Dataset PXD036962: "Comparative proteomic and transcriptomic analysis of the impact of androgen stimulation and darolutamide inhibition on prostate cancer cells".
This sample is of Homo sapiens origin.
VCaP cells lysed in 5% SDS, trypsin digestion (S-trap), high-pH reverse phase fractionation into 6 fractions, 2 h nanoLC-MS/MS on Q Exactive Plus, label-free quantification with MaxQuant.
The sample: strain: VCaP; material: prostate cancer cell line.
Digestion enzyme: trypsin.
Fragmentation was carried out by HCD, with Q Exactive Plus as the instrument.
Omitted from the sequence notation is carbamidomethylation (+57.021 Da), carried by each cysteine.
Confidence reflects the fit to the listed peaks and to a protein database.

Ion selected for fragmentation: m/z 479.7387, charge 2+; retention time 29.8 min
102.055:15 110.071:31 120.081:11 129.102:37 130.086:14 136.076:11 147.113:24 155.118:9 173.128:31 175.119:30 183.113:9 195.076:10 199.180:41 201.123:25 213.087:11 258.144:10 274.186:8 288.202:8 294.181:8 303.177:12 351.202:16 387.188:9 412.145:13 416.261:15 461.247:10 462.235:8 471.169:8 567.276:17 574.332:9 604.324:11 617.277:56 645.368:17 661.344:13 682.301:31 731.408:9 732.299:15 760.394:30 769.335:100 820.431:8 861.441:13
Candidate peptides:
1. IIDPDEEK (90%)
Formula: C41H67N9O17; Backbone bonds with an ion: 3 of 7; Source protein: RING-type E3 ubiquitin-protein ligase PPIL2 (PPIL2, Q13356); Protein positions: 181-188; Measured neutral mass: 957.463 Da; Stretches of unproven order: P4-E7
Labelled peaks:
* 102.055 = E immonium
* 129.102 = y1-H2O
* 130.086 = y1-NH3
* 147.113 = y1
* 199.180 = a2
* 258.144 = y2-H2O
* 387.188 = y3-H2O
* 471.169 = PDEE internal
* 617.277 = y5
* 732.299 = y6